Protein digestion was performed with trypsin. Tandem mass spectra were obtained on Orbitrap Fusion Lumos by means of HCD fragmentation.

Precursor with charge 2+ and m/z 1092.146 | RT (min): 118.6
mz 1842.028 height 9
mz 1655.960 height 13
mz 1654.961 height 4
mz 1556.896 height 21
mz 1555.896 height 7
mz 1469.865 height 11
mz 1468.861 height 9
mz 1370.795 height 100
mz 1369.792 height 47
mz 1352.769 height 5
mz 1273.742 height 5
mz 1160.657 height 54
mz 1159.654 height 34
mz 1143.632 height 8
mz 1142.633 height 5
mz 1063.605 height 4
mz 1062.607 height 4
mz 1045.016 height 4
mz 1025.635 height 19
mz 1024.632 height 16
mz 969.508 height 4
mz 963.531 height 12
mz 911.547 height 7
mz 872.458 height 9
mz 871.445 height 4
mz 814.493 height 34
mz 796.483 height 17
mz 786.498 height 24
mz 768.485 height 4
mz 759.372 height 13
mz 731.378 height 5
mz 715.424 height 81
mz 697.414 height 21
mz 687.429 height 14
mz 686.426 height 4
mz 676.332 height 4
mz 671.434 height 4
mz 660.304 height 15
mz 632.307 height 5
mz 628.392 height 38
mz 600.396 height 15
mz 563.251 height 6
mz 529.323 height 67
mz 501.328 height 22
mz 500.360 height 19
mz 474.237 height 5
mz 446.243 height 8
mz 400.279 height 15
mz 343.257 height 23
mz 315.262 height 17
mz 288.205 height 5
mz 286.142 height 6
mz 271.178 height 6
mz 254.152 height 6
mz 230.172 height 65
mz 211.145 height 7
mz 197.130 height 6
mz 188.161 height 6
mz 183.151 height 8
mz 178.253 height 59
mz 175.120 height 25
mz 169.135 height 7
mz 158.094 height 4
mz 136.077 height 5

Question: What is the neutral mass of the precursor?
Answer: 2182.277 Da; that is (m/z − 1.00728) times 2.

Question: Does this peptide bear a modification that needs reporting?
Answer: Yes, modified as follows: a TMT 6/10/11-plex tag on the N-terminus.

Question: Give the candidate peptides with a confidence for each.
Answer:
1. [+229.1629]-IGEVSVPIPVGGYGEVILR, 0.99

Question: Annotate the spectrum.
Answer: 715.424 (b(5)); 529.323 (b(3)); 230.172 (cleaved tag); 1369.792 (y(13)); 628.392 (b(4)); 814.493 (b(6)); 1159.654 (y(11)); 175.120 (y(1)); 786.498 (a(6)); 343.257 (b(1)); 501.328 (a(3)); 697.414 (b(5)-H2O); 1025.635 (b(8) isotope); 500.360 (y(4)); 796.483 (b(6)-H2O); 315.262 (a(1)); 1024.632 (b(8)); 600.396 (a(4)); 400.279 (b(2)); 687.429 (a(5)); 963.531 (y(9)); 1469.865 (y(14) isotope); 1468.861 (y(14)); 183.151 (int. PI-CO); 169.135 (int. VP-CO); 911.547 (b(7)); 211.145 (int. PI); 1555.896 (y(15)); 197.130 (int. VP); 286.142 (int. GEV); 271.178 (y(2)-NH3); 254.152 (int. PVG); 1352.769 (y(13)-NH3); 1142.633 (y(11)-NH3); 136.077 (imm. Y); 288.205 (y(2)); 474.237 (int. PVGGY); 686.426 (y(6)); 1063.605 (y(10) isotope); 1062.607 (y(10)); 158.094 (y(1)-NH3); 1654.961 (y(16))

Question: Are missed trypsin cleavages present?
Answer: No, none.

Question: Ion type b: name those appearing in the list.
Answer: b1, b2, b3, b4, b5, b6, b7 and b8.

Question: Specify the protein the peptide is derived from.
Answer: Membrane protein NfeD2 N-terminal transmembrane domain-containing protein (Dhaf_3316, B8G2I4), residues 116 to 134.